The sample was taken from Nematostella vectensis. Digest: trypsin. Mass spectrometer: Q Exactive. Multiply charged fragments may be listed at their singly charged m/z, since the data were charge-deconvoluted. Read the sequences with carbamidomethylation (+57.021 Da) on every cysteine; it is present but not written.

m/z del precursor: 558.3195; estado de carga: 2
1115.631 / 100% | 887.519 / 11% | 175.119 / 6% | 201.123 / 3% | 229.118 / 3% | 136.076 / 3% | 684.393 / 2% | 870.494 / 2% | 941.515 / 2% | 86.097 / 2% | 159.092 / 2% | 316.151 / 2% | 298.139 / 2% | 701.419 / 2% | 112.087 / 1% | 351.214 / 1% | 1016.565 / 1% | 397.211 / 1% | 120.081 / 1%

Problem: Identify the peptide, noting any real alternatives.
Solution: VESVWALRR (99%)

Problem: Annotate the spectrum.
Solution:
mz,ion
175.119,y1
701.419,y5
351.214,y5++
887.519,y7
1016.565,y8
229.118,b2
316.151,b3
941.515,b8
684.393,y5-NH3
870.494,y7-NH3
298.139,b3-H2O
397.211,b4-H2O
201.123,a2
1115.631,p
86.097,Imm-L/I
112.087,Imm-R-NH3
159.092,Imm-W

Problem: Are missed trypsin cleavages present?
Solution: n = 1; after R8.